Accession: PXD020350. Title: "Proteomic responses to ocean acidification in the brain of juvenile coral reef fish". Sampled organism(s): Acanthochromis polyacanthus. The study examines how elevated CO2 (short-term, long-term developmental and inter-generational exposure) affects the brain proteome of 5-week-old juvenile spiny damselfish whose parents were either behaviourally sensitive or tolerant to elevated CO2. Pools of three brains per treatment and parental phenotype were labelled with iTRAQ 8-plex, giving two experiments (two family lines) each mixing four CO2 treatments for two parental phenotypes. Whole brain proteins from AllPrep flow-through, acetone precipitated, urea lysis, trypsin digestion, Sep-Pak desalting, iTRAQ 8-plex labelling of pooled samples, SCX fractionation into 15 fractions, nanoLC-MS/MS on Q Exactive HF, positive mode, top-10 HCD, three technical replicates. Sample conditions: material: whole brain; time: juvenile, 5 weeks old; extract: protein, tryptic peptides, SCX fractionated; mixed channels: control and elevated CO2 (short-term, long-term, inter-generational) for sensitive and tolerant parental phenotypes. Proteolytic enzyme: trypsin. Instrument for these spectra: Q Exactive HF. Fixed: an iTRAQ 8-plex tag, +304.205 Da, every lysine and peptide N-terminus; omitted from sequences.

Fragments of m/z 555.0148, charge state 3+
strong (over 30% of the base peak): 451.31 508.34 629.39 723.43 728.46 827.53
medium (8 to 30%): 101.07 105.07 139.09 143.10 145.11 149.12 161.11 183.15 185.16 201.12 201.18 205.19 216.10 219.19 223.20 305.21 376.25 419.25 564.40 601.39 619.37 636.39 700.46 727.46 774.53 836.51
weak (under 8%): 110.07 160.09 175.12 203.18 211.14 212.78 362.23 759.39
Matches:
  GGPLVVISQGK, probability 99%
Mods: only the fixed ones
Formula: C61[13C]14H131N19[15N]2O20
Mass error: -3.8 ppm
Bond coverage: 9 of 10
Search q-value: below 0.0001
Neutral mass: 1662.023 Da
Annotation: 451.31 = y1, 508.34 = y2, 636.39 = y3, 723.43 = y4, 836.51 = y5, 362.23 = b1, 419.25 = b2, 629.39 = b4, 728.46 = b5, 827.53 = b6, 619.37 = y3-NH3, 601.39 = a4, 700.46 = a5, 201.12 = int IS, 211.14 = int PL, 216.10 = int SQ, 101.07 = immonium Q, 305.21 = cleaved tag